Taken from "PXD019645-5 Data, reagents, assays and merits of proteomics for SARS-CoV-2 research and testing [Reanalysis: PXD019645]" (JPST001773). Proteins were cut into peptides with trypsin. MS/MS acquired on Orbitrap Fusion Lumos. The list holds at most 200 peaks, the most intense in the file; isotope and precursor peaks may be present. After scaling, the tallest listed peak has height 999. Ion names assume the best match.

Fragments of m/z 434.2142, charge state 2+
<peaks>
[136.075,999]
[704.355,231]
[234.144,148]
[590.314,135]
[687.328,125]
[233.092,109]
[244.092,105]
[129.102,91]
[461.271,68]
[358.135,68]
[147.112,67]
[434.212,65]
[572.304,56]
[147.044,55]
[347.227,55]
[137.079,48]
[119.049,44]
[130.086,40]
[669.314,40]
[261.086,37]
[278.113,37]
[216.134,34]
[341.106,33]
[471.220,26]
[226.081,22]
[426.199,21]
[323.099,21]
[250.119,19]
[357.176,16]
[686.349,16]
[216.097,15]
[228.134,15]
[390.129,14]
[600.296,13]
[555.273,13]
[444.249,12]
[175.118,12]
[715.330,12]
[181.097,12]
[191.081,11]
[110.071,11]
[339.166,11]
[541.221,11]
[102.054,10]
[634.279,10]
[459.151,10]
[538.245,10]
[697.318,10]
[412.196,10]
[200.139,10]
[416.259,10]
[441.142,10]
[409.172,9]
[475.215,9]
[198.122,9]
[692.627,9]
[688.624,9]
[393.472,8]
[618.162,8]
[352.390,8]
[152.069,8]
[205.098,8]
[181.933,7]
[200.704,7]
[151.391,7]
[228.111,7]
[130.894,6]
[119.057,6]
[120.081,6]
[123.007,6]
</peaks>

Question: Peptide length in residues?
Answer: It contains 7 residues.

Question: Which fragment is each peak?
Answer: 147.112 y1 +K, 234.144 y2 +S, 347.227 y3 +L, 461.271 y4 +N, 590.314 y5 +E, 704.355 y6 +N, 278.113 b2 +YN, 634.279 b5 +ENL, 129.102 y1-H2O, 130.086 y1-NH3, 216.134 y2-H2O, 572.304 y5-H2O, 686.349 y6-H2O, 687.328 y6-NH3, 261.086 b2-NH3, 390.129 b3-NH3, 250.119 a2, 434.212 precursor^2, 200.139 internal-NL-CO, 216.097 internal-NE-CO, 226.081 internal-NE-H2O, 228.134 internal-NL, 244.092 internal-NE, 339.166 internal-ENL-H2O, 357.176 internal-ENL, 358.135 internal-NEN, 471.220 internal-NENL, 102.054 E immonium, 136.075 Y immonium, 137.079 Y immonium 13C

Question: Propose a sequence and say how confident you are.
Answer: YNENLSK [0.99]

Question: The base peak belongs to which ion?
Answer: The annotation at m/z 136.075 is Y immonium, which stands for the immonium ion of tyrosine.

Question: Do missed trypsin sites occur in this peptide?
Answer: None were missed.